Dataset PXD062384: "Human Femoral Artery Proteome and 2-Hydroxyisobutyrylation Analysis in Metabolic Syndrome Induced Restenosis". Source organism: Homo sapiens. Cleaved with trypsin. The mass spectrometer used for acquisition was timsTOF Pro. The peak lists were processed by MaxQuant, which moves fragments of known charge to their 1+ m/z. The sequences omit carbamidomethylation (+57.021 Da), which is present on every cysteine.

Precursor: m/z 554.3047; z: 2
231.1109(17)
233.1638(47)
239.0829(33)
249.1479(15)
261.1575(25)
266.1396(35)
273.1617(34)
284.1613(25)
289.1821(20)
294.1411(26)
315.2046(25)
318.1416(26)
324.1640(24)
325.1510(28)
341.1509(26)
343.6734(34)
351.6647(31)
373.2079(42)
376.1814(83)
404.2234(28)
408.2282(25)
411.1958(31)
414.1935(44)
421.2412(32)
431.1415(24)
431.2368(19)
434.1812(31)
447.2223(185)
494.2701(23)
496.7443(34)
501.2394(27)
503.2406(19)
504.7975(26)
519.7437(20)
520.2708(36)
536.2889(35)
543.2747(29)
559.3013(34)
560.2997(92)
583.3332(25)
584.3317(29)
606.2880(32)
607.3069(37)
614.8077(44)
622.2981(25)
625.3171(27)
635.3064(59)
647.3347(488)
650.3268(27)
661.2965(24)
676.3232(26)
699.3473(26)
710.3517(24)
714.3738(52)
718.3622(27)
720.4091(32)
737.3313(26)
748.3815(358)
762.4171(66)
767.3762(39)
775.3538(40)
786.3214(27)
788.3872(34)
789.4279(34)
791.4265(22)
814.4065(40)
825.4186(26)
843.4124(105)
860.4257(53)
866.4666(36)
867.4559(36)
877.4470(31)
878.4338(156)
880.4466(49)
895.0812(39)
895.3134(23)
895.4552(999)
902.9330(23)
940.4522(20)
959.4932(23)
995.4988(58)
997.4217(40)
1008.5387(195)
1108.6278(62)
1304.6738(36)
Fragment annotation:
m/z 261.1575: y2
m/z 373.2079: internal TSLA
m/z 376.1814: y3
m/z 447.2223: y4
m/z 543.2747: y5-NH3
m/z 560.2997: y5
m/z 647.3347: y6
m/z 748.3815: y7
m/z 877.4470: y8-H2O
m/z 878.4338: y8-NH3
m/z 895.4552: y8
m/z 1008.5387: y9
Candidates:
* VLFTSLADNK: very strong
Theoretical neutral mass: 1106.5972 Da
Explained intensity: 53%
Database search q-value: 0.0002
Protein: Nesprin-1 (SYNE1, Q8NF91)
Protein positions: 6495-6504
Organism: Homo sapiens
Measured neutral mass: 1106.595 Da